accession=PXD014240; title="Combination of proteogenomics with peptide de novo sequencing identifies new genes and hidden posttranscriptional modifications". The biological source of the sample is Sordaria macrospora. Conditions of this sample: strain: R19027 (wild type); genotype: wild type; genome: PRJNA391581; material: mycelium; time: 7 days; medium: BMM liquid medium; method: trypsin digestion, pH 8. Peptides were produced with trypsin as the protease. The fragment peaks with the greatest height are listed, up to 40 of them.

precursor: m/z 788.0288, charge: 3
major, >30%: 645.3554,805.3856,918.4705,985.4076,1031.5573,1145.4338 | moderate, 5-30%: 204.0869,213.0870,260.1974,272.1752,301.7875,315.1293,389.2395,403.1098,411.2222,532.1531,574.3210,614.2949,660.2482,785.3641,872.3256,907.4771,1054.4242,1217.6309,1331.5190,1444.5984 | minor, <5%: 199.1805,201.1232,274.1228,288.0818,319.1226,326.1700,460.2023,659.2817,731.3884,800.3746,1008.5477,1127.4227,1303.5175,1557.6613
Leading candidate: DGDDEKPDIC(cam)WLLC(cam)AGQELK
Certainty: high, 99%
PTMs: carbamidomethylation on C10 and carbamidomethylation on C14; Formula: C100H156N26O36S2; Intensity explained: 85%; Backbone bonds with an ion: 14 of 19; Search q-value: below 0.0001; Organism: Sordaria macrospora; Specificity: one end was not made by the enzyme
Fragment ions: internal PD = 213.09; y2 = 260.20; internal IC(cam) = 274.12; b3 = 288.08; internal GQE = 315.13; internal PDI = 326.17; y3 = 389.24; b4 = 403.11; internal IC(cam)W = 460.20; b5 = 532.15; y5 = 574.32; y6 = 645.36; b6 = 660.25; internal PDIC(cam)WL = 785.36; y7 = 805.39; b8 = 872.33; y8 = 918.47; b9 = 985.41; y9 = 1031.56; b10-H2O = 1127.42; b10 = 1145.43; y10 = 1217.63; a11 = 1303.52; b11 = 1331.52; b12 = 1444.60